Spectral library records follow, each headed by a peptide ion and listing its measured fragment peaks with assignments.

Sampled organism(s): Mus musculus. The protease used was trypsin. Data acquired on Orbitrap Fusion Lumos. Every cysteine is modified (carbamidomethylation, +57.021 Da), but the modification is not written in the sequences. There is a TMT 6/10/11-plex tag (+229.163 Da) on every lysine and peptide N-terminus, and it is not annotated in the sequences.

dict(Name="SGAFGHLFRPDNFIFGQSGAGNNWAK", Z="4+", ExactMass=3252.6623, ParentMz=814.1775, mz_array=[120.081, 159.092, 170.060, 172.072, 186.088, 198.088, 205.098, 222.124, 230.171, 238.083, 248.181, 255.109, 269.089, 273.135, 308.687, 317.203, 327.131, 374.224, 376.276, 379.712, 393.709, 417.266, 445.262, 447.314, 450.251, 472.253, 472.587, 473.329, 510.268, 549.959, 559.290, 564.335, 592.330, 593.325, 601.836, 633.393, 649.352, 699.364, 707.876, 747.436, 756.385, 758.416, 764.898, 786.411, 815.925, 824.434, 824.936, 838.432, 880.976, 881.477, 894.974, 899.495, 901.474, 918.501, 954.509, 968.507, 969.009, 997.019, 1029.531, 1046.561, 1061.049, 1061.548, 1133.583, 1185.638], intensity_array=[57, 20, 4, 4, 4, 4, 6, 5, 44, 5, 22, 5, 4, 5, 4, 5, 4, 6, 66, 7, 13, 5, 12, 100, 6, 4, 5, 10, 6, 7, 8, 4, 10, 7, 10, 31, 20, 4, 43, 12, 5, 5, 45, 13, 6, 55, 62, 47, 19, 27, 25, 7, 6, 9, 8, 9, 13, 10, 4, 8, 5, 9, 6, 5], label=["imm. F", "imm. W", "", "int. GN", "int. GQ", "", "int. FG", "", "cleaved tag", "", "", "", "", "", "y3-NH3(2+)", "b1", "int. PDN", "b2", "y1", "", "b6(2+)", "a3", "b3", "y2", "b7(2+)", "b11(3+)", "b11(3+) M+1", "", "b12(3+)", "", "b13(3+)", "a4", "b4", "b9-NH3(2+)", "b9(2+)", "y3", "b5", "b11-NH3(2+)", "b11(2+)", "y4", "b12-NH3(2+)", "a6", "b12(2+)", "b6", "", "", "", "b13(2+)", "", "b7-H2O", "b14(2+)", "b7", "y6-NH3", "y6", "", "b15(2+)", "b15(2+) M+1", "b16(2+)", "y8-NH3", "b8", "b17(2+)", "b17(2+) M+1", "y9", "b9-NH3"])
Estimated probability: 0.99

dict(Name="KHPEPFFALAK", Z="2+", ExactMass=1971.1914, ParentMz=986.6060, mz_array=[120.081, 134.561, 138.055, 173.150, 175.156, 176.160, 186.153, 188.160, 193.120, 217.134, 227.103, 229.167, 230.170, 235.119, 245.129, 247.197, 248.181, 255.072, 263.392, 291.208, 313.244, 324.156, 346.151, 362.749, 376.276, 392.197, 412.277, 435.239, 447.313, 463.234, 475.793, 485.328, 546.383, 559.433, 560.397, 576.319, 583.860, 587.429, 598.414, 631.435, 657.394, 671.390, 696.493, 706.910, 723.483, 724.488, 738.170, 778.504, 802.414, 848.242, 886.382, 922.589, 950.581, 1022.623, 1152.663, 1248.719, 1320.218, 1341.776, 1412.809, 1623.981, 1678.978, 1679.163, 1815.072, 1895.523], intensity_array=[8, 4, 17, 6, 4, 6, 4, 8, 4, 7, 7, 4, 100, 8, 14, 5, 14, 4, 4, 4, 5, 4, 13, 4, 33, 14, 5, 6, 26, 17, 5, 10, 4, 24, 16, 5, 4, 60, 12, 7, 4, 4, 33, 4, 4, 30, 5, 7, 4, 4, 4, 8, 14, 35, 4, 24, 4, 5, 7, 4, 4, 4, 7, 4], label=["imm. F", "", "", "", "", "", "", "", "", "int. PF-CO", "int. PE", "", "cleaved tag", "int. HP", "int. PF", "", "", "", "", "", "", "int. PEP", "", "", "y1", "int. PFF", "", "", "y2", "int. PFFA", "", "", "", "a1", "y3", "int. PFFAL", "", "b1", "", "y4", "", "b7(2+)", "a2", "b8(2+)", "", "b2", "", "y5", "", "", "", "a4", "b4", "y7", "", "y9", "", "b7", "b8", "", "", "", "", ""])
Estimated probability: 0.99

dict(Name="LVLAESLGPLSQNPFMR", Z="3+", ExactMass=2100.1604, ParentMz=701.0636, mz_array=[120.081, 136.076, 145.962, 155.082, 158.093, 159.092, 169.098, 173.128, 175.119, 183.150, 195.077, 199.072, 201.124, 211.144, 216.098, 217.134, 230.170, 241.065, 245.129, 248.181, 270.108, 285.197, 288.203, 289.133, 306.160, 315.260, 343.255, 370.106, 376.276, 412.759, 414.328, 442.323, 447.314, 473.329, 489.361, 533.254, 550.281, 555.407, 586.414, 626.445, 647.297, 657.414, 664.324, 682.380, 696.358, 710.372, 727.492, 732.374, 755.487, 775.354, 792.384, 814.523, 824.508, 842.519, 879.415, 937.591, 955.605, 992.499, 1012.626, 1013.626, 1089.551, 1090.555, 1129.552, 1146.571], intensity_array=[48, 11, 5, 27, 6, 7, 7, 9, 24, 32, 6, 6, 6, 18, 8, 11, 100, 6, 13, 48, 7, 8, 9, 10, 7, 21, 45, 7, 41, 5, 12, 74, 5, 55, 8, 12, 37, 81, 8, 65, 10, 18, 19, 7, 6, 15, 14, 6, 70, 6, 16, 8, 41, 52, 70, 9, 5, 15, 14, 16, 34, 35, 6, 30], label=["imm. F", "", "", "int. GP", "y1-NH3", "", "", "int. SL-CO", "y1", "int. PL-CO", "", "", "int. SL", "int. PL", "int. SQ", "int. PF-CO", "cleaved tag", "", "int. PF", "", "", "", "", "y2-NH3", "y2", "a1", "b1", "", "", "", "a2", "b2", "", "", "", "y4-NH3", "y4", "b3", "", "b4", "y5-NH3", "", "y5", "", "", "", "a5", "", "b5", "y6-NH3", "y6", "a6", "b6-H2O", "b6", "y7", "b7-H2O", "b7", "y8", "b8", "b8 M+1", "y9", "y9 M+1", "y10-NH3", "y10"])
Estimated probability: 0.99